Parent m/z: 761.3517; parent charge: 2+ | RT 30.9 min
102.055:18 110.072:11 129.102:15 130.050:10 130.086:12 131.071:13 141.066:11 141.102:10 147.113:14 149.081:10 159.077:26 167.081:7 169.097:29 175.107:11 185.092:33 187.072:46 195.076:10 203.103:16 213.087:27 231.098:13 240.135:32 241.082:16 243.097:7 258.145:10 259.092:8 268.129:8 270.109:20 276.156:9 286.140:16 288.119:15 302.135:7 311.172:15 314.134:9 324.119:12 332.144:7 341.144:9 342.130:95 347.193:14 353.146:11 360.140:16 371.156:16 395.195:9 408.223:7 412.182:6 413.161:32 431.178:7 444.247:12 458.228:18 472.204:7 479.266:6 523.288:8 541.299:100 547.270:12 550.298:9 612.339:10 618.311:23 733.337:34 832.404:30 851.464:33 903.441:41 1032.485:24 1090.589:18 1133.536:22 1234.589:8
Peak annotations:
y1 +K	147.113
y2 +E	276.156
y3 +A	347.193
y5 +AT[Formyl]	547.270
y6 +A	618.311
y7 +D	733.337
y8 +V	832.404
y9 +A	903.441
y10 +E	1032.485
y11 +T	1133.536
y12 +T	1234.589
b2 +GE	187.072
b3 +T	288.119
y1-H2O	129.102
y1-NH3	130.086
y2-H2O	258.145
y4-H2O	458.228
b3-H2O	270.109
b4-H2O	371.156
b5-H2O	472.204
a2	159.077
int AVD	286.140
int TEA	302.135
int ETT-H2O	314.134
int ETT	332.144
immonium E	102.055
Putative peptide: GETTTEAVDAAT[Formyl]AEK
Reliability: strong
Lower-ranked matches: -
Modified residues: formylation on T12
Calculated monoisotopic mass: 1520.6842 Da
Protein's organism: Streptococcus sp.
Measured neutral mass: 1520.689 Da
Order taken from the database: G1-E2, A11-T12

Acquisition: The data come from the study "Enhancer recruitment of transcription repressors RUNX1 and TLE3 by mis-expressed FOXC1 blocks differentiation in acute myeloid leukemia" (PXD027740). Sample origin: Homo sapiens. The sample: strain: Fujioka; material: cultured cells, crosslinked nuclear lysate; clinical group: acute myeloid leukemia; treatment: FOXC1 antibody pull-down; extract: RIME immunoprecipitate. Proteolysis: trypsin. Fragment spectra were generated by HCD and measured on Q Exactive.